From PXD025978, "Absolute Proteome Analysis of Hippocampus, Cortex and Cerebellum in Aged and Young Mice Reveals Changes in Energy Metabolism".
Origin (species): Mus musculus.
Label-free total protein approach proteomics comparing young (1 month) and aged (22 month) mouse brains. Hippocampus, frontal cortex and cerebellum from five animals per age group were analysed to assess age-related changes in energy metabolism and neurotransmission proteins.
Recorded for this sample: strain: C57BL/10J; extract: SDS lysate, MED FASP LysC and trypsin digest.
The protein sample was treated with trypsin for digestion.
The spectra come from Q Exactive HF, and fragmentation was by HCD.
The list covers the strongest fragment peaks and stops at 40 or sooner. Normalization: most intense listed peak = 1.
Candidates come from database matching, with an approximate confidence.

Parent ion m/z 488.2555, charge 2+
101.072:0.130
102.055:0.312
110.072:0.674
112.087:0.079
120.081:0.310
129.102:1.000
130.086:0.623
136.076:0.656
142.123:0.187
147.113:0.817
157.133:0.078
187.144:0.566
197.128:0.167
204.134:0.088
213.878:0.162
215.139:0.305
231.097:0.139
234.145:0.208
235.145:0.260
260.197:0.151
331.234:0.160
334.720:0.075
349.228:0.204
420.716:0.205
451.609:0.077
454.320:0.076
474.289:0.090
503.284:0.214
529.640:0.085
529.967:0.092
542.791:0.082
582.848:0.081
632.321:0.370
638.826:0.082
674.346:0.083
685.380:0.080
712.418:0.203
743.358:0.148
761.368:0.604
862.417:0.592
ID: LTEEGDALK - 99%
Monoisotopic mass: 974.4920 Da | Precursor mass error: +4.5 ppm | Share of listed intensity explained: 59% | Bond coverage: 7 of 8 | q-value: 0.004 | Organism: Mus musculus | Measured neutral mass: 974.496 Da | Order taken from the database: G5-D6
Fragment ions:
- 102.055: Imm-E
- 129.102: y1-H2O
- 130.086: y1-NH3
- 147.113: y1
- 187.144: a2
- 197.128: b2-H2O
- 215.139: b2
- 231.097: TE internal
- 260.197: y2
- 331.234: y3
- 503.284: y5
- 632.321: y6
- 743.358: y7-H2O
- 761.368: y7
- 862.417: y8